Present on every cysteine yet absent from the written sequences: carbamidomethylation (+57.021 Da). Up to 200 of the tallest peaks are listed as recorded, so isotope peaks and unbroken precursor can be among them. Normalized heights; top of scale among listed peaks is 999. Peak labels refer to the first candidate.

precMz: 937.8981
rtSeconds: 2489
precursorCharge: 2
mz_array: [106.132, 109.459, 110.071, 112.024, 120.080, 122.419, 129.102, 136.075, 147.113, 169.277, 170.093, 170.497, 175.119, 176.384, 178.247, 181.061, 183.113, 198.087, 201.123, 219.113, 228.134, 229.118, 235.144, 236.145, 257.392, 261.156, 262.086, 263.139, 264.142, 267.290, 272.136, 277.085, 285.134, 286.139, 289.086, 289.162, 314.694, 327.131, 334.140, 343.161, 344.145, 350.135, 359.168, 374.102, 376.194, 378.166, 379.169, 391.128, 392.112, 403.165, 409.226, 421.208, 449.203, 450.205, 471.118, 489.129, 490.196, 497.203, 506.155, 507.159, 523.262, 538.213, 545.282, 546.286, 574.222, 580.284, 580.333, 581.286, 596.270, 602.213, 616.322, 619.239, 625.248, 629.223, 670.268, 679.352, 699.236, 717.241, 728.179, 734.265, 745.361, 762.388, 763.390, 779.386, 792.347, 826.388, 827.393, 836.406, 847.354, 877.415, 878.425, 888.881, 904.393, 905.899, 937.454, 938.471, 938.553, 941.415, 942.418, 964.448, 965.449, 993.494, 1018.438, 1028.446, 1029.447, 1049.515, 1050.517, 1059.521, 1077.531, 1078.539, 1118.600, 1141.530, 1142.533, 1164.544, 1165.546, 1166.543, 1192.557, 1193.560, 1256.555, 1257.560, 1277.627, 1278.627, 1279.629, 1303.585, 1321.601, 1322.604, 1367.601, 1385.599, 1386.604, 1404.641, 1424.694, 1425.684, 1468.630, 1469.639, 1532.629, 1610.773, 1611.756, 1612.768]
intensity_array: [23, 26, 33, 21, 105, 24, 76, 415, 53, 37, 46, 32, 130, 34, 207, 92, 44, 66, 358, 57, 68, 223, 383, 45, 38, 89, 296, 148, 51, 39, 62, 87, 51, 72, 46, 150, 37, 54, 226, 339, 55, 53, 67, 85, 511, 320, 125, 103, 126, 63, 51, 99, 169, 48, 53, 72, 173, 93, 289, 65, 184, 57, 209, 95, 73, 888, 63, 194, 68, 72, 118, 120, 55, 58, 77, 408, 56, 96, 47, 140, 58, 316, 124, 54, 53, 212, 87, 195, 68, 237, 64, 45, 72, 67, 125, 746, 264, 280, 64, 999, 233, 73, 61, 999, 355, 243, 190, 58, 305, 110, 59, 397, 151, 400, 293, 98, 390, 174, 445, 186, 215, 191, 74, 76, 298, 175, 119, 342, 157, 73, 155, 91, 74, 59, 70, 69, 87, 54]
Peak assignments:
120.080  F immonium
175.119  y(1)
201.123  a(2)
228.134  int. LN
229.118  b(2)
262.086  int. NM(ox)
272.136  y(2)-NH3
277.085  int. M(ox)E
289.162  y(2)
343.161  b(3)
359.168  y(3)-NH3
374.102  int. M(ox)ED-H2O
376.194  y(3)
391.128  int. NM(ox)E
392.112  int. M(ox)ED
490.196  b(4)
506.155  int. NM(ox)ED
507.159  int. NM(ox)ED 13C
523.262  y(4)
580.284  y(5)
581.286  y(5) 13C
602.213  b(5)-NH3
619.239  b(5)
670.268  b(6)-CH4SO
679.352  y(6)
717.241  b(6)-NH3
734.265  b(6)
762.388  y(7)-CH4SO
763.390  y(7)-CH4SO 13C
826.388  y(7)
827.393  y(7) 13C
847.354  b(7)
877.415  y(8)-CH4SO
878.425  y(8)-CH4SO 13C
905.899  parent-CH4SO++
941.415  y(8)
942.418  y(8) 13C
964.448  y(9)-CH4SO
965.449  y(9)-CH4SO 13C
1028.446  y(9)
1029.447  y(9) 13C
1077.531  y(10)-CH4SO
1078.539  y(10)-CH4SO 13C
1141.530  y(10)
1142.533  y(10) 13C
1192.557  y(11)-CH4SO
1193.560  y(11)-CH4SO 13C
1256.555  y(11)
1257.560  y(11) 13C
1321.601  y(12)-CH4SO
1322.604  y(12)-CH4SO 13C
1385.599  y(12)
1386.604  y(12) 13C
1468.630  y(13)-CH4SO
1469.639  y(13)-CH4SO 13C
1532.629  y(13)
Sequence: DLNM(ox)EDISDM(ox)VGFSNR
ID confidence: 99%
Other possibilities: none
Formula: C75H119N21O31S2
Matched intensity: 59%
Bonds covered: 14 of 15
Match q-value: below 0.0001
Stretches of unproven order: D1-L2

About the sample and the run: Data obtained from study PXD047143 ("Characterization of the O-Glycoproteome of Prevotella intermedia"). The analysed material came from Prevotella intermedia ATCC 25611 = DSM 20706. Conditions of this sample: strain: ATCC 25611. The proteins underwent trypsin digestion. Acquisition instrument: Orbitrap Fusion Lumos.